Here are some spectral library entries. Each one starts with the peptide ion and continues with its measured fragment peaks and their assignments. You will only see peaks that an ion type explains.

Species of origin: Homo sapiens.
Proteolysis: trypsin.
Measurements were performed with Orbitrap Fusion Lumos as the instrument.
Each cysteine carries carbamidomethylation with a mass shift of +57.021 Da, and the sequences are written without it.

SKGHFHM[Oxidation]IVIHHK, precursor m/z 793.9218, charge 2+
110.072  1000 = H immonium;
129.103  465 = y1-H2O;
147.113  115 = y1;
266.162  370 = y2-H2O;
284.173  717 = y2;
342.158  124 = int GHF;
382.222  107 = a4;
410.212  176 = b4;
421.234  329 = y3;
529.289  136 = a5;
557.287  176 = b5;
694.346  156 = b6;
761.925  512 = precursor-CH4SO^2;
777.380  131 = b7-CH4SO;
966.565  168 = y8-CH4SO;
1166.614  141 = b10;
1303.679  151 = b11
Chance of being right: 0.99